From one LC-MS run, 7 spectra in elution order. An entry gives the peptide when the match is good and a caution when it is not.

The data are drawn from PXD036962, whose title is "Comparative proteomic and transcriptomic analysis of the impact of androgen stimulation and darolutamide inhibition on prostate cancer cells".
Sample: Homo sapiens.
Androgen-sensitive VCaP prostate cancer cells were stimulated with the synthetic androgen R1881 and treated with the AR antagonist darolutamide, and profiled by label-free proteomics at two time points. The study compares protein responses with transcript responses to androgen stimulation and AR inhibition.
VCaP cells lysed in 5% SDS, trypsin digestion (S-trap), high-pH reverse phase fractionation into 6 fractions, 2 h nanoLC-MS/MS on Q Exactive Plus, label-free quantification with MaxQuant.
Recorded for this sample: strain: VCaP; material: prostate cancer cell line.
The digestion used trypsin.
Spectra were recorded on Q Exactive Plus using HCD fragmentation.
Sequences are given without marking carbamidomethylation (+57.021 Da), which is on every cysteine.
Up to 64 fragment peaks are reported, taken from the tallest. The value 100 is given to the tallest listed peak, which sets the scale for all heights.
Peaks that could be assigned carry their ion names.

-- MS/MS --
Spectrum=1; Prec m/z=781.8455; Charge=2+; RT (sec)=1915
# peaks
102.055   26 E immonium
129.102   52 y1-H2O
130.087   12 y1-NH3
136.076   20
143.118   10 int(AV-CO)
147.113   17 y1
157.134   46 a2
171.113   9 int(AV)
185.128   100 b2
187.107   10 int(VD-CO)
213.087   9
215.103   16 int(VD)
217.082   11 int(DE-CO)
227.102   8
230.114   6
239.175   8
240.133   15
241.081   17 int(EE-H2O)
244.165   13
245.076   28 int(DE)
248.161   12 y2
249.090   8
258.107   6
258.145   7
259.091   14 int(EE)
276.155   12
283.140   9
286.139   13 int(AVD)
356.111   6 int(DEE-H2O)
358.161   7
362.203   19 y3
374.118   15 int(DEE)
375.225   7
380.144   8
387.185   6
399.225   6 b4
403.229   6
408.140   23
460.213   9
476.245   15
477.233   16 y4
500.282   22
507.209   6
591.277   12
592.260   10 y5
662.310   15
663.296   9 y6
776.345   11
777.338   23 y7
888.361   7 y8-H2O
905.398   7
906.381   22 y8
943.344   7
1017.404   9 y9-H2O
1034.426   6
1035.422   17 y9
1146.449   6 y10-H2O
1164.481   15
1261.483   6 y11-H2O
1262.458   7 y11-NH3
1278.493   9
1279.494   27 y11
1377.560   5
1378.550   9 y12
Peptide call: LAVDEEENADN[Deamidated]NTK
Confidence: uncertain
Runners-up: LAVDEEEN[Deamidated]ADNNTK (uncertain)
Protein's organism: Homo sapiens
Precursor neutral mass: 1561.676 Da

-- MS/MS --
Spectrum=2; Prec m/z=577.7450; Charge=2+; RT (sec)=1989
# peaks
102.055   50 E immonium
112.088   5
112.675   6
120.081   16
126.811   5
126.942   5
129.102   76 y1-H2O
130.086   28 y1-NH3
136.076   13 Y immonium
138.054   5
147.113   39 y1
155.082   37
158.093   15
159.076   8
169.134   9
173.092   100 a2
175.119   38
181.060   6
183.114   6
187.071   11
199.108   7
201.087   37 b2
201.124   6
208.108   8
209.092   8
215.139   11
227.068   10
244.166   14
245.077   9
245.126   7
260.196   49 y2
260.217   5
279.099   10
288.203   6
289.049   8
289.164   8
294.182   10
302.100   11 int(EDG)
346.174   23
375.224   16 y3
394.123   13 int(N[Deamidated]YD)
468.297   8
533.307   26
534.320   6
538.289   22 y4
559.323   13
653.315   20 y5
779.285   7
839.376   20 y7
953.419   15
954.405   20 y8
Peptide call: AEDGEN[Deamidated]YDIK
Confidence: secure
Molecular formula: C48H71N11O22
Calculated monoisotopic mass: 1153.4775 Da
Explained intensity: 56%
Protein's organism: Homo sapiens
Precursor neutral mass: 1153.475 Da

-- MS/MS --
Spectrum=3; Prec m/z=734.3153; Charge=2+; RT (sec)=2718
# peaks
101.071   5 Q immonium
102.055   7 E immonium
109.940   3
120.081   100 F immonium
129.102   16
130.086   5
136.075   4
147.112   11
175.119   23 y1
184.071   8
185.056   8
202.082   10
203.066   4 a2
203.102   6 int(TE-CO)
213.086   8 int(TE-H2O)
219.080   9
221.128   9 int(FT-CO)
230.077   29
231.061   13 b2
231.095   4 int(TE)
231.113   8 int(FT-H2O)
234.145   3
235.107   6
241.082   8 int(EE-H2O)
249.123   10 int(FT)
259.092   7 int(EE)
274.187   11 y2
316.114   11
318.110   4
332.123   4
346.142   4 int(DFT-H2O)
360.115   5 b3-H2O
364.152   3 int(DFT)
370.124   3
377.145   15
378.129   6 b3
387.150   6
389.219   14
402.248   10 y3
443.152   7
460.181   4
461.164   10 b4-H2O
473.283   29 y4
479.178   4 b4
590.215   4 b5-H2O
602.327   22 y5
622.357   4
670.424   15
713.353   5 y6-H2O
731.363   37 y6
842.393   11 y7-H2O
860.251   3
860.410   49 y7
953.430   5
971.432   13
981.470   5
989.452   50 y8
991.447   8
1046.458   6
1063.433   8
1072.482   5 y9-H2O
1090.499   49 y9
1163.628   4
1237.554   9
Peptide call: N[Deamidated]DFTEEEEAQVR
Confidence: secure
Molecular formula: C60H90N16O27
Calculated monoisotopic mass: 1466.6161 Da
Explained intensity: 67%
Protein's organism: Homo sapiens
Precursor neutral mass: 1466.616 Da

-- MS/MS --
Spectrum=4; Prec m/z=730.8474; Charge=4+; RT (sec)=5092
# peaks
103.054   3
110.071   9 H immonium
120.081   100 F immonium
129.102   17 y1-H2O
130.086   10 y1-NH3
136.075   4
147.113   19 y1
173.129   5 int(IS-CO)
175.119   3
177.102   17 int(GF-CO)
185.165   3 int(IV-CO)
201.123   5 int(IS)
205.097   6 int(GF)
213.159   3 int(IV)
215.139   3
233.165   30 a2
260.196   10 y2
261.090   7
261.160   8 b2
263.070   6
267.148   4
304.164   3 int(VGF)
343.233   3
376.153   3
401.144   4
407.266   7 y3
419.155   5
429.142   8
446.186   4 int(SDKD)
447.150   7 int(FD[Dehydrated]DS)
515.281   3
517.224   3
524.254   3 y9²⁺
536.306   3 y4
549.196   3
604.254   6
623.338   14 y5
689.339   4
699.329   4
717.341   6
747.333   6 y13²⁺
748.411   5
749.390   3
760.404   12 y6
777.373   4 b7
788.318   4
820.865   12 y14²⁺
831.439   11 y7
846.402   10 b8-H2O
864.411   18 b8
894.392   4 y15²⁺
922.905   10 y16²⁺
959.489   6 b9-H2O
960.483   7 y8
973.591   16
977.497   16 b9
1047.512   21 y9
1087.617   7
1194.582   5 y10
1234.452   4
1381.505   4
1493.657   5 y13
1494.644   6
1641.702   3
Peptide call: FISDKDASIVGFFD[Dehydrated]DSFSEAHSEFLK
Confidence: uncertain
Runners-up: FISDKDASIVGFFDD[Dehydrated]SFSEAHSEFLK (uncertain); FISDKDASIVGFFDDS[Dehydrated]FSEAHSEFLK (outside chance)
Protein's organism: Homo sapiens
Precursor neutral mass: 2919.360 Da

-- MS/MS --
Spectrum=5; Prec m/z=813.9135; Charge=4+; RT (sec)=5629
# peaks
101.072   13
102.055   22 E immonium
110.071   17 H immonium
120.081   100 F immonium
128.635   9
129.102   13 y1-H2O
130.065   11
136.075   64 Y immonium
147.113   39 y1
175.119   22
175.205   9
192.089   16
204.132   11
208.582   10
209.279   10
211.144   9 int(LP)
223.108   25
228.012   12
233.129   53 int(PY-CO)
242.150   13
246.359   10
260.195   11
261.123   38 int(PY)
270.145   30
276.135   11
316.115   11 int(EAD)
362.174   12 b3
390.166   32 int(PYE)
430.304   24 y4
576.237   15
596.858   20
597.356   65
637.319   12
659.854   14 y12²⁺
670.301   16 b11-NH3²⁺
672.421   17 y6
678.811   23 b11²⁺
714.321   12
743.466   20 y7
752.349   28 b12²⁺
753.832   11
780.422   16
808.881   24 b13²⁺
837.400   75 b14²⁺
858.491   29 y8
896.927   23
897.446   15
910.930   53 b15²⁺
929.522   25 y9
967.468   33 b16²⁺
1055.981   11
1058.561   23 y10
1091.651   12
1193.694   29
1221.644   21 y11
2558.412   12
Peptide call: FVDESHNLREEFIGFLPYEADAEILAVK via the M+1 peak
Confidence: secure
Molecular formula: C150H223N35O46
Calculated monoisotopic mass: 3250.6186 Da
Explained intensity: 64%
Protein's organism: Homo sapiens
Precursor neutral mass: 3251.625 Da (M+1 peak)

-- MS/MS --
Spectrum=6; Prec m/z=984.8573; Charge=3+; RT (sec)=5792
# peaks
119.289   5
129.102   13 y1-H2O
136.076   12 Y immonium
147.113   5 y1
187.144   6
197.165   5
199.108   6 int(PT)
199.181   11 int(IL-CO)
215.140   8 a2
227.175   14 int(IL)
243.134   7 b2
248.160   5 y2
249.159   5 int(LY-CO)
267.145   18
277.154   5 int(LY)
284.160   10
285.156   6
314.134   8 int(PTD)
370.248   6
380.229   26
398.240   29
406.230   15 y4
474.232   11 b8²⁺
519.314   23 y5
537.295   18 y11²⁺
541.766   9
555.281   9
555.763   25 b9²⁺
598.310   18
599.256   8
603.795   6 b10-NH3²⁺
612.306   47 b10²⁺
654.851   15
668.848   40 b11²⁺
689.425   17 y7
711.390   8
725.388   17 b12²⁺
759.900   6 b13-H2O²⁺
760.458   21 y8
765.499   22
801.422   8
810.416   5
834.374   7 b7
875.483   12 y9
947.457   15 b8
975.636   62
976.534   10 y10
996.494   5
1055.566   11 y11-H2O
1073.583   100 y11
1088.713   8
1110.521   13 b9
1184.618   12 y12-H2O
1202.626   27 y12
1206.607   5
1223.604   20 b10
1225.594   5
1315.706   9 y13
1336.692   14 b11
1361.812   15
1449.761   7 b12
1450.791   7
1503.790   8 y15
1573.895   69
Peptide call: EID[Dehydrated]KNDHLYILLSTLEPTDAGILGTTK
Confidence: uncertain
Runners-up: EIDKND[Dehydrated]HLYILLSTLEPTDAGILGTTK (uncertain)
Protein's organism: Homo sapiens
Precursor neutral mass: 2951.550 Da

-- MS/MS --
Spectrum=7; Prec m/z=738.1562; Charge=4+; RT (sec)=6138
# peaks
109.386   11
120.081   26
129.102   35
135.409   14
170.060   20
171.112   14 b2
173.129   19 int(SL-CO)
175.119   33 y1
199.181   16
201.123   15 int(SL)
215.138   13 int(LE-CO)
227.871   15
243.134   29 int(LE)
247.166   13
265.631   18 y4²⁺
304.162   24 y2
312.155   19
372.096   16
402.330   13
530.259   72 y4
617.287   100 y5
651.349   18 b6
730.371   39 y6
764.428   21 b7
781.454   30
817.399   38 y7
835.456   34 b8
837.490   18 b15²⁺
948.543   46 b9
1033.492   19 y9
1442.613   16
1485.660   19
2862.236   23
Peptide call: GLETHLIALKLEELILEDTSLSPEER via the M+1 peak
Confidence: secure
Molecular formula: C130H218N32O45
Calculated monoisotopic mass: 2947.5754 Da
Explained intensity: 67%
Protein's organism: Homo sapiens
Precursor neutral mass: 2948.596 Da (M+1 peak)